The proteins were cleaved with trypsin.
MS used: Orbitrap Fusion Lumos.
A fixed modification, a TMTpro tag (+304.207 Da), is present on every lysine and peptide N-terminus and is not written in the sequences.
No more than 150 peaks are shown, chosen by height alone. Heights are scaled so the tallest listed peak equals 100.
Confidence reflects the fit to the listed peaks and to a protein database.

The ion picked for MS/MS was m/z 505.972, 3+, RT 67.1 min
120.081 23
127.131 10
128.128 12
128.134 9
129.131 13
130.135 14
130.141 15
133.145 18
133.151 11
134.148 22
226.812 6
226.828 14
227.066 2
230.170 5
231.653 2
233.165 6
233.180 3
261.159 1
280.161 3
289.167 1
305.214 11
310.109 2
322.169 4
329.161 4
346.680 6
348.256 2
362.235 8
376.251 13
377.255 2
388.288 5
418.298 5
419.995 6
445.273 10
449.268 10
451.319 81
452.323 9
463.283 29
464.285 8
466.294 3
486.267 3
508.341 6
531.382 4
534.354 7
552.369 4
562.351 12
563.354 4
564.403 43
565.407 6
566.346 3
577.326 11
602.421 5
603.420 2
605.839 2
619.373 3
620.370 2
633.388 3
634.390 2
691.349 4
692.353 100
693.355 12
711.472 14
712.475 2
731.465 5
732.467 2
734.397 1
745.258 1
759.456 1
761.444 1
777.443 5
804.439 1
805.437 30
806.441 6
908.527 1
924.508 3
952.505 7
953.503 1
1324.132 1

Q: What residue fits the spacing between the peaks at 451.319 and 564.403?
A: The distance between the peaks is 113.084, which fits the residue mass of leucine or isoleucine (L/I), 113.084.

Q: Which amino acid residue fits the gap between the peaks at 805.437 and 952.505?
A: It works out to 147.068, which fits phenylalanine (F) (residue mass 147.068).

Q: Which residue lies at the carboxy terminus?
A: K = lysine.

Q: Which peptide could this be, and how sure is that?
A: GSQDLFIK
ID confidence: 0.99

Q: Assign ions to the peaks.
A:
451.319,y1 +K
564.403,y2 +I
711.472,y3 +F
362.235,b1 +G
449.268,b2 +S
577.326,b3 +Q
692.353,b4 +D
805.437,b5 +L
952.505,b6 +F
777.443,a5
924.508,a6
233.165,int(LF-CO)
261.159,int(LF)
120.081,imm F
305.214,whole tag
127.131,reporter ion
128.128,reporter ion
128.134,reporter ion
129.131,reporter ion
130.135,reporter ion
130.141,reporter ion
133.145,reporter ion
133.151,reporter ion
134.148,reporter ion
452.323,y1 isotope
565.407,y2 isotope
693.355,b4 isotope
712.475,y3 isotope
806.441,b5 isotope
953.503,b6 isotope

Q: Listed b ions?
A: b1, b2, b3, b4, b5 and b6.